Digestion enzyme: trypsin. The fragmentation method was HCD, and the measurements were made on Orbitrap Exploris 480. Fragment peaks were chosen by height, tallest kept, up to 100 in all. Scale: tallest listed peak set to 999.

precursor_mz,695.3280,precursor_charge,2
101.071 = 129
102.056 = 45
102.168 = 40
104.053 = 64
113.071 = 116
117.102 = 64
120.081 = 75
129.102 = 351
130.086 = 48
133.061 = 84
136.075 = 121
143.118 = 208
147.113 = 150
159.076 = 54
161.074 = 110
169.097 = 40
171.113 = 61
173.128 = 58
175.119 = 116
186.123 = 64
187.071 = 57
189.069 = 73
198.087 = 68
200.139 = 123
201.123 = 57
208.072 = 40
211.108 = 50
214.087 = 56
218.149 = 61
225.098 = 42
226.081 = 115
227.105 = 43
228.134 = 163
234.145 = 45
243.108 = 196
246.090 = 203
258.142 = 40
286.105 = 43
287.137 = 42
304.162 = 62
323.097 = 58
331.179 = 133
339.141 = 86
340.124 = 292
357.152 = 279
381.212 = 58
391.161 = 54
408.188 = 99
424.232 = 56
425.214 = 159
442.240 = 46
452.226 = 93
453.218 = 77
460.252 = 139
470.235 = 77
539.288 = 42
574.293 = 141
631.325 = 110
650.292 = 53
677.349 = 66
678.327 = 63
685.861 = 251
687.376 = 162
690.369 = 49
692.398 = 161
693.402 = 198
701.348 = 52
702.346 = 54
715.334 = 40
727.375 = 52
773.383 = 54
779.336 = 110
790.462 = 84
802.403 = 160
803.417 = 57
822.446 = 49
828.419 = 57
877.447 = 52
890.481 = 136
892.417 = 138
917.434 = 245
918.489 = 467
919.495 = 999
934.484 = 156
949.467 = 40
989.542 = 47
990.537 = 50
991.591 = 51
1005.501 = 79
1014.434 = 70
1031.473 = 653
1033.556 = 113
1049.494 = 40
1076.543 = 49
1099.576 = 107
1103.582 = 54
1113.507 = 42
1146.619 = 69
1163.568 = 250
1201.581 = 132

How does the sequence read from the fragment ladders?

For precursor m/z 695.3280 and charge 2+: neutral mass 1388.641 Da.

y fragments, read from the C-terminus, starting with one water and one proton (19.018):
y1 175.119: +156.101 = R
y2 304.162: +129.043 = E
y(n) 460.252: +156.090 = perhaps R, or G + V (order unknown)
y(n) 574.293: +114.041 = N
y(n) 687.376: +113.083 = L/I
y(n) 802.403: +115.027 = D
y(n) 917.434: +115.031 = D
y(n) 1031.473: +114.039 = N
y(n) 1201.581: +170.108 = perhaps A + V, or G + L/I (order unknown)
From the last y ion to the whole peptide (MH+): 188.07 = perhaps G + M, or S + T (order unknown)

Reading the b ions from the N-terminus, with a proton (1.007) as the start:
b2 189.069: +188.062 = perhaps G + M, or S + T (order unknown)
b3 246.090: +57.021 = G

From b 246.090, y 1031.473 and the neutral mass: 113.09 = L/I

These singly charged ions give only part of the sequence: (188.062 Da)GLNDDLN(156.090 Da)ER. Any L could be I.

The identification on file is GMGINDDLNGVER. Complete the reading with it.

- GM: calculated 188.062, observed 188.062
- GV: calculated 156.090, observed 156.090
Whole peptide: calculated 1388.635 Da, measured 1388.641.

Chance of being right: 0.99
Marked peaks:
1031.473	y9
917.434	y8
246.090	b3
687.376	y6
802.403	y7
574.293	y5
460.252	y4
1201.581	y11
175.119	y1
161.074	a2
189.069	b2
104.053	immonium M
304.162	y2
442.240	y4-H2O
102.056	immonium E
287.137	y2-NH3
Probably co-isolated: QNNIPEPTLYAK (2+, m/z 694.36): y1 147.113, y2 218.149, b2 243.108, b3 357.152, y3 381.212, b4 470.235, y6 692.398, y8 918.489